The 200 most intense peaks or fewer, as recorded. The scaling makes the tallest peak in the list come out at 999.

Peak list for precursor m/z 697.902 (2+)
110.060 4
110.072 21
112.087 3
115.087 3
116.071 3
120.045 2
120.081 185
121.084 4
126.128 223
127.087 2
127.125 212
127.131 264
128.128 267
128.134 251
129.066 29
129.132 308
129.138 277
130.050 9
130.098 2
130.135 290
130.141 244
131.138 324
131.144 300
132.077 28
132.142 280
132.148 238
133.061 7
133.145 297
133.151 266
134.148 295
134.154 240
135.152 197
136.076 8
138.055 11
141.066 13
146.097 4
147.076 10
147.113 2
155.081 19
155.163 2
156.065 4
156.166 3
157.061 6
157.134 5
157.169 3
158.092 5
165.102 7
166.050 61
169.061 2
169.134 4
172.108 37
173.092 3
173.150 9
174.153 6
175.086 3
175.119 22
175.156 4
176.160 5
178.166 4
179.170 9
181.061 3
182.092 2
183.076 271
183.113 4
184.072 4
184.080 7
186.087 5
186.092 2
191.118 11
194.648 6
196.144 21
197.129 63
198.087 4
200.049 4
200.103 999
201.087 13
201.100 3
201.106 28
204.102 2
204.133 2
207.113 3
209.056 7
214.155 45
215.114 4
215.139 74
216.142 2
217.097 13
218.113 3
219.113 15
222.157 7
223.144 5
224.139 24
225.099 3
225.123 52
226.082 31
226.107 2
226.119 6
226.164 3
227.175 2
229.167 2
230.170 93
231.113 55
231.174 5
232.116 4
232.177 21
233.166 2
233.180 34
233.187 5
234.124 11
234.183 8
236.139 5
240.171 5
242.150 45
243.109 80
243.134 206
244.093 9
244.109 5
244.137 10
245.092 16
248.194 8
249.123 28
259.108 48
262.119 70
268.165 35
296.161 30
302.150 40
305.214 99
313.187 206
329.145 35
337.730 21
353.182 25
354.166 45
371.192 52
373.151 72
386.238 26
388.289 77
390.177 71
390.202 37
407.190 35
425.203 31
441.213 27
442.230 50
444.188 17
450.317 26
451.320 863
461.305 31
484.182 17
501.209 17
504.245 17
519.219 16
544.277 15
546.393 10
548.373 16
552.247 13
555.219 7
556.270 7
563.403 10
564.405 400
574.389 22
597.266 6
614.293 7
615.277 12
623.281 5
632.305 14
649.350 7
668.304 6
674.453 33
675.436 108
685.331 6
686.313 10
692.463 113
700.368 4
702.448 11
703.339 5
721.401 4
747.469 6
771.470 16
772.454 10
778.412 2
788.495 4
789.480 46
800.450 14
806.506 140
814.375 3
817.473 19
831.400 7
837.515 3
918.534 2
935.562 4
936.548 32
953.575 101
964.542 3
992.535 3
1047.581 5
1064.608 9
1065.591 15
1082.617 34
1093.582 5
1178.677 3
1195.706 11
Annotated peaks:
ion	m/z
y1+	451.320
y2+	564.405
y3+	692.463
y4+	806.506
y5+	953.575
y6+	1082.617
y7+	1195.706
b2+	200.103
b3+	313.187
b4+	442.230
b6+	703.339
b7+	831.400
y2-H2O+	546.393
y3-H2O+	674.453
y3-NH3+	675.436
y4-H2O+	788.495
y4-NH3+	789.480
y5-NH3+	936.548
y6-H2O+	1064.608
y6-NH3+	1065.591
y7-NH3+	1178.677
b2-H2O+	182.092
b2-NH3+	183.076
b3-NH3+	296.161
b4-NH3+	425.203
b6-H2O+	685.331
b6-NH3+	686.313
b7-NH3+	814.375
a2+	172.108
int. QL-CO	214.155
int. NQ-CO	215.114
int. LE-CO	215.139
int. LE-H2O	225.123
int. FN-CO	234.124
int. QL	242.150
int. NQ	243.109
int. LE	243.134
int. FN	262.119
int. QLE-H2O	353.182
int. QLE	371.192
int. FNQ	390.177
int. LEF	390.202
int. LEFN	504.245
int. EFNQ	519.219
immonium F	120.081
whole tag	305.214
reporter ion	126.128
reporter ion	127.125
reporter ion	127.131
reporter ion	128.128
reporter ion	128.134
reporter ion	129.132
reporter ion	129.138
reporter ion	130.135
reporter ion	130.141
reporter ion	131.138
reporter ion	131.144
reporter ion	132.142
reporter ion	132.148
reporter ion	133.145
reporter ion	133.151
reporter ion	134.148
reporter ion	134.154
reporter ion	135.152
immonium F iso1	121.084
b2-NH3+ iso1	184.080
b2+ iso1	201.106
int. LE-CO iso1	216.142
int. LE iso1	244.137
Best hit: AQLEFNQIK(+304.21) [0.99]
Mods: a TMTpro tag on K9
Calculated mass: 1393.7890 Da
Share of listed intensity explained: 84%
Bond coverage: 7 of 8
Observed mass: 1393.789 Da
Order not shown by the fragments: A1-Q2

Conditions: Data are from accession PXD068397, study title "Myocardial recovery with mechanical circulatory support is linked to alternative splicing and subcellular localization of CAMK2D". Sample: Homo sapiens. Digestion of the proteins employed trypsin. Note that the instrument was Q Exactive HF-X. Fragments with a clear isotope pattern were recalculated as singly charged ions.